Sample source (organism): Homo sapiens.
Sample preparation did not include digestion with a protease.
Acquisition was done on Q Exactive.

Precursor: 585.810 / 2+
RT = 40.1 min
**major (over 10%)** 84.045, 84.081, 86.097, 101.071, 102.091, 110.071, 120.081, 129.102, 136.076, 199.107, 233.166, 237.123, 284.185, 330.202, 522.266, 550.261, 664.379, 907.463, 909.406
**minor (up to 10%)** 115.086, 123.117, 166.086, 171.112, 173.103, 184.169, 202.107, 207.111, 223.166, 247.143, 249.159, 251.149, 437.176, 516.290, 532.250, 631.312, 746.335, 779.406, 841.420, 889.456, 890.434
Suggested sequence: KYPDSHLPTL
Est. probability: 0.60
Labelled peaks: 84.081 -> imm(K-NH3), 136.076 -> imm(Y), 86.097 -> imm(L/I), 550.261 -> int PDSHL, 110.071 -> imm(H), 330.202 -> y(3), 437.176 -> int PDSH, 841.420 -> b(7)